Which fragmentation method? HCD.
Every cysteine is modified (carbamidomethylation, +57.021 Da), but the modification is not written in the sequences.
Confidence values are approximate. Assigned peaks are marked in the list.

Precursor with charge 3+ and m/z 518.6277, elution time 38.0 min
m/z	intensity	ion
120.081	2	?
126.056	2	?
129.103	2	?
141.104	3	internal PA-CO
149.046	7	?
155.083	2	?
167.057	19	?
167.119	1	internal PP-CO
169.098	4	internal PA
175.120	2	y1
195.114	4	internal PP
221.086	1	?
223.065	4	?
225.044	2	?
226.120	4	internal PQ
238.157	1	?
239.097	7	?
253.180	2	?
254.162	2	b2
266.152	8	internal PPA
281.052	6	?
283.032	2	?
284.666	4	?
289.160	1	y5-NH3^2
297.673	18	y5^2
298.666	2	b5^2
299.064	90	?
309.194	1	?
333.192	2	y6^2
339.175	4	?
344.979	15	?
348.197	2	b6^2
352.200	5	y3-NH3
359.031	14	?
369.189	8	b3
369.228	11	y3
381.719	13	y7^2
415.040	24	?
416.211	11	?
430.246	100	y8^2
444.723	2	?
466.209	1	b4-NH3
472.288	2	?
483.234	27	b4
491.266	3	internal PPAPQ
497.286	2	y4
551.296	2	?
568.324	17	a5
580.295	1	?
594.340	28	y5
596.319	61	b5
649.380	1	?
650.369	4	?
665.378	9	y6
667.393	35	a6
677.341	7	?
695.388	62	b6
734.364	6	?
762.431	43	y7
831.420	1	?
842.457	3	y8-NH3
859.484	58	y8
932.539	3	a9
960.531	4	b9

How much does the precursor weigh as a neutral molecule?
Using (m/z − 1.00728) × 3, the mass is 1552.861 Da.

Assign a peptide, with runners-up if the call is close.
RPDNLVPPAPQPPR, near certain

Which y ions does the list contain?
y1, y3, y4, y5, y6, y7 and y8.